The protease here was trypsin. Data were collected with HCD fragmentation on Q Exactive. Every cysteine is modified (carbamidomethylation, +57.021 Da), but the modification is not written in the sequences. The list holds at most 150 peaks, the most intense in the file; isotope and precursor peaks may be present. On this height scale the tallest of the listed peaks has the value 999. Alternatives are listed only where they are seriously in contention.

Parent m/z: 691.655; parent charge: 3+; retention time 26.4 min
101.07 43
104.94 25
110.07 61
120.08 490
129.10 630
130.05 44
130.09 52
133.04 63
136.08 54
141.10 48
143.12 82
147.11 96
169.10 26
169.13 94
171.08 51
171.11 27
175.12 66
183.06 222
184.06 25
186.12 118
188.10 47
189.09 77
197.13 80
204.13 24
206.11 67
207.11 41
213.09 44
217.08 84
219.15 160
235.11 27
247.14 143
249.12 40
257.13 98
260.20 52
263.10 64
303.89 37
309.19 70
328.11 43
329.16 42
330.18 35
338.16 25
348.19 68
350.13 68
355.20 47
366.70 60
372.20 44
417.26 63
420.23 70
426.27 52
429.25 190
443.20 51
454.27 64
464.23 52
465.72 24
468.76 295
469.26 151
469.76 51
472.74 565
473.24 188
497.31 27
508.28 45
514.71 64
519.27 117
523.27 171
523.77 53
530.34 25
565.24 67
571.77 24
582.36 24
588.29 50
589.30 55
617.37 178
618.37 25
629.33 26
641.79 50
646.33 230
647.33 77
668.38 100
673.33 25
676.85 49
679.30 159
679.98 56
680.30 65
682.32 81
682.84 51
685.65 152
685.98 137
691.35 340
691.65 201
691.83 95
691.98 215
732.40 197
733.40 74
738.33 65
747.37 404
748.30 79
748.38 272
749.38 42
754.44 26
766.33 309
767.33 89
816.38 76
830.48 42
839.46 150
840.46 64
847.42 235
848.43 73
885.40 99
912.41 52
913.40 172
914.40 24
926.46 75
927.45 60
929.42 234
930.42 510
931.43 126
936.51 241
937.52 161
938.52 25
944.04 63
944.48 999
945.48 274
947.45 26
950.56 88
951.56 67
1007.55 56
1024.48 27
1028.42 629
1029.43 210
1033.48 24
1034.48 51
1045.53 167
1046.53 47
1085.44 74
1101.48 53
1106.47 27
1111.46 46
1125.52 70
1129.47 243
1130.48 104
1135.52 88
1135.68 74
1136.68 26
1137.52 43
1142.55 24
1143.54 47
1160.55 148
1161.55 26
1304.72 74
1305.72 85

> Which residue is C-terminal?
Lysine (K).

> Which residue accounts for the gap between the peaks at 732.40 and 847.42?
It works out to 115.02, which fits aspartate (D) (residue mass 115.03).

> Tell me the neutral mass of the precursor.
From (m/z − 1.00728) × 3 we get 2071.943 Da.

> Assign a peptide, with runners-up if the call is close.
GRGTFCSFDTPDDSIRNK [confident]

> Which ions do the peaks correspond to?
| m/z | ion |
|---|---|
| 120.08 | immonium F |
| 129.10 | y1-18 |
| 130.09 | y1-17 |
| 133.04 | immonium C(cam) |
| 147.11 | y1 |
| 189.09 | internal DT-28 |
| 207.11 | internal SF-28 |
| 213.09 | internal PD |
| 217.08 | internal DT |
| 235.11 | internal SF |
| 249.12 | internal TF |
| 263.10 | internal FD |
| 309.19 | y5^2 |
| 328.11 | internal PDD |
| 350.13 | internal SFD |
| 366.70 | y6^2 |
| 372.20 | b4 |
| 417.26 | y3 |
| 464.23 | y8-17^2 |
| 472.74 | y8^2 |
| 473.24 | y8^2+i |
| 514.71 | b9^2 |
| 519.27 | b5 |
| 523.27 | y9^2 |
| 523.77 | y9^2+i |
| 530.34 | y4 |
| 565.24 | b10^2 |
| 571.77 | y10-18^2 |
| 617.37 | y5 |
| 618.37 | y5+i |
| 679.30 | b6 |
| 680.30 | b6+i |
| 685.65 | parent-18^3 |
| 685.98 | parent-18^3+i |
| 691.65 | parent^3 |
| 691.98 | parent^3+i |
| 732.40 | y6 |
| 733.40 | y6+i |
| 738.33 | a7 |
| 766.33 | b7 |
| 767.33 | b7+i |
| 847.42 | y7 |
| 848.43 | y7+i |
| 885.40 | a8 |
| 913.40 | b8 |
| 914.40 | b8+i |
| 926.46 | y8-18 |
| 927.45 | y8-17 |
| 944.48 | y8 |
| 945.48 | y8+i |
| 1028.42 | b9 |
| 1029.43 | b9+i |
| 1045.53 | y9 |
| 1046.53 | y9+i |
| 1101.48 | a10 |
| 1111.46 | b10-18 |
| 1129.47 | b10 |
| 1130.48 | b10+i |
| 1142.55 | y10-18 |
| 1160.55 | y10 |
| 1161.55 | y10+i |

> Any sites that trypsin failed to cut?
2 missed: after R2 and R16.

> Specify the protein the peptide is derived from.
4-aminobutyrate aminotransferase, mitochondrial (ABAT, P80404), residues 435 to 452.

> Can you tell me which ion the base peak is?
At m/z 944.48 the ion is y8, which denotes the last 8 residues (PDDSIRNK), charge 1+.

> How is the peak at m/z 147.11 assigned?
m/z 147.11 represents y1, namely the last residue (K), charge 1+.